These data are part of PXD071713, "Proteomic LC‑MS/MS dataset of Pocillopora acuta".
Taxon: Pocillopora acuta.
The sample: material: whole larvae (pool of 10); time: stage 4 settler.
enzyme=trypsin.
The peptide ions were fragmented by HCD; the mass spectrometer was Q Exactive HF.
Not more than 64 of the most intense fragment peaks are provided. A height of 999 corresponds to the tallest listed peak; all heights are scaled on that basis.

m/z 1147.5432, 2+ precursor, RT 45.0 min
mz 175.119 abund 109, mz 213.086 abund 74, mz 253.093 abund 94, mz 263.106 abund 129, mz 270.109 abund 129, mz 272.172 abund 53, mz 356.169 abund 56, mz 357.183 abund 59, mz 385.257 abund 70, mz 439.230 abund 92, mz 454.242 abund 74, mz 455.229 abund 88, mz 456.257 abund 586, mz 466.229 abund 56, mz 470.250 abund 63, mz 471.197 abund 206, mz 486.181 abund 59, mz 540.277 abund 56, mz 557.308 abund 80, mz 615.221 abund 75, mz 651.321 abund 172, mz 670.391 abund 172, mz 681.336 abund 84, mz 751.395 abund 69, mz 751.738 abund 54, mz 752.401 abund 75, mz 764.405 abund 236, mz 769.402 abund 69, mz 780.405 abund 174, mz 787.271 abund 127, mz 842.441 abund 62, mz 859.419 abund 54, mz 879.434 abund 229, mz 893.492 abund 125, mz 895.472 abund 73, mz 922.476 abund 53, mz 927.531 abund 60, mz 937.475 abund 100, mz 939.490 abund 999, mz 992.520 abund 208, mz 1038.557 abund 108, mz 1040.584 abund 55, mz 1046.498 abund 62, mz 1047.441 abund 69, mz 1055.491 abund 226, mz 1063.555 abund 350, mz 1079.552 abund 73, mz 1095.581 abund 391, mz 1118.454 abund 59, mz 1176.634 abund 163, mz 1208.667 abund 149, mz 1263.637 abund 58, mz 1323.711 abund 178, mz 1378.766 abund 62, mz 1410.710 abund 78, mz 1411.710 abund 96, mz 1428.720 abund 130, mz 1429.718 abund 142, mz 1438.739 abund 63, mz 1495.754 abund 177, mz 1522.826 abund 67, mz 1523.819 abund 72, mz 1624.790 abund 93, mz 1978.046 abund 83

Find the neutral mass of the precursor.
2293.072 Da, from (m/z − 1.00728) × 2.

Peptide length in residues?
22 residues.

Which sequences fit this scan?
AIPDGSEEGDFLALDLGGTNFR
Confidence: 90%

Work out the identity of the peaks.
175.119 -> y1 | 270.109 -> internal PDG | 486.181 -> internal PDGSE | 651.321 -> y6 | 764.405 -> y7 | 879.434 -> y8 | 992.520 -> y9 | 1055.491 -> y20(2+) | 1063.555 -> y10 | 1118.454 -> b11 | 1176.634 -> y11 | 1323.711 -> y12 | 1438.739 -> y13 | 1495.754 -> y14 | 1624.790 -> y15

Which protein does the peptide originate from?
hexokinase (pdam_00002118, A0A3M6U1H0, Pocillopora damicornis), residues 81 to 102; it is shared, with other genes numbering 1.

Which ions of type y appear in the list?
y1, y6, y7, y8, y9, y10, y11, y12, y13, y14, y15 and y20.

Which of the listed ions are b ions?
b11.

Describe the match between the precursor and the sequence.
The m/z calculates to 1147.5504, so the error is -6.3 ppm.